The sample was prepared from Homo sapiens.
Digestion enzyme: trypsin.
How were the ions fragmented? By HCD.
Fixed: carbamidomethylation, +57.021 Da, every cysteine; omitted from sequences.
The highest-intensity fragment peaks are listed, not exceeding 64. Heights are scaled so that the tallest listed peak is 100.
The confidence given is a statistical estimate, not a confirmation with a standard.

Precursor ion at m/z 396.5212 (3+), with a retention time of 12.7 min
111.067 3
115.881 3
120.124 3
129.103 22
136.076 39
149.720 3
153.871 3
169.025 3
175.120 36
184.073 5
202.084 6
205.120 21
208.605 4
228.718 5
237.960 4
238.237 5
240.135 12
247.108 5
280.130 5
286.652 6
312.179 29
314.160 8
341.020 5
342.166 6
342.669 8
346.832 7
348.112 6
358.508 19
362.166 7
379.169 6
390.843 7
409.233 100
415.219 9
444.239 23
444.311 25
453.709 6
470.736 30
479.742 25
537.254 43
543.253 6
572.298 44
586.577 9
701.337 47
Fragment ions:
- 409.233: y3
- 701.337: y5
- 572.298: y4
- 537.254: y8²⁺
- 136.076: Imm-Y
- 175.120: y1
- 470.736: y7-H2O²⁺
- 312.179: y2
- 479.742: y7²⁺
- 205.120: y3²⁺
- 358.508: y8³⁺
- 415.219: y6²⁺
- 390.843: parent-NH3³⁺
- 202.084: a2
- 342.166: y5-H2O²⁺
- 286.652: y4²⁺
Best hit: NDEKEYPHR
Est. probability: 99%
Modifications: none; Error: +4.3 ppm; Cleavages seen: 8 of 8; Protein: DNA polymerase beta (POLB, P06746); Position in protein: 245-253; Species: Homo sapiens; Measured neutral mass: 1186.542 Da